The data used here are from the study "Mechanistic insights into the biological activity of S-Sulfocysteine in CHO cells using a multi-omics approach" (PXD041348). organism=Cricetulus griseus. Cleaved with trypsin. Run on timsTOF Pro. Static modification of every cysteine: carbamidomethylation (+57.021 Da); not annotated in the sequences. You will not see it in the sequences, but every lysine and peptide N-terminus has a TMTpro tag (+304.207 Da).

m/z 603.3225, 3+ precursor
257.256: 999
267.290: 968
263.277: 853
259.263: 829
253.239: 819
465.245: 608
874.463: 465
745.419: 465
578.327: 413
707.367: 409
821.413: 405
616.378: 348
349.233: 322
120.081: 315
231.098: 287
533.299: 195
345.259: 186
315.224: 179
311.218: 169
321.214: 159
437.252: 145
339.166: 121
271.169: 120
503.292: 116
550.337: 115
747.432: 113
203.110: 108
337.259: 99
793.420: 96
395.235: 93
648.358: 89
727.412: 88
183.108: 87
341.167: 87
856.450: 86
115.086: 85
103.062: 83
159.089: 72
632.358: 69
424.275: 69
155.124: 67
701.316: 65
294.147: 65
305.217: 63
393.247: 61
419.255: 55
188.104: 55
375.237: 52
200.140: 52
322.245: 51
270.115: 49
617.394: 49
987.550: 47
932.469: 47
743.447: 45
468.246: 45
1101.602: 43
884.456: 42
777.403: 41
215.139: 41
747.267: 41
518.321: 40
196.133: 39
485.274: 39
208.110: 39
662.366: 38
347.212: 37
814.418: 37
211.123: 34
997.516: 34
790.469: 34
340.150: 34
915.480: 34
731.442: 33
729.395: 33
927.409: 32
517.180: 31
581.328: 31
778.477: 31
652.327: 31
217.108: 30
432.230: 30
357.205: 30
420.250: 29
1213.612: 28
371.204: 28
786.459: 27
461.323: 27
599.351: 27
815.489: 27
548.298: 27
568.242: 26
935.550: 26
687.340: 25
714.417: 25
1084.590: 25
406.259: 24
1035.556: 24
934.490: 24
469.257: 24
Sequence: CIENLEELQSLR
How sure: 99%
Next best: none in contention
Modified residues: only the fixed ones | Elemental formula: C70[13C]7H131N19[15N]2O26S | Calculated monoisotopic mass: 1806.9470 Da | Error: -0.8 ppm | Explained intensity: 30% | Cleavages seen: 9 of 11 | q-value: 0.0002 | Order not shown by the fragments: S10-R12
Interpreted peaks:
465.245	b1
874.463	y7
745.419	y6
578.327	b2
707.367	b3
821.413	b4
616.378	y5
437.252	a1
503.292	y4
550.337	a2
793.420	a4
727.412	y6-H2O
856.450	y7-H2O
375.237	y3
987.550	y8
1101.602	y9
485.274	y4-H2O
1213.612	y10-NH3
599.351	y5-NH3
934.490	b5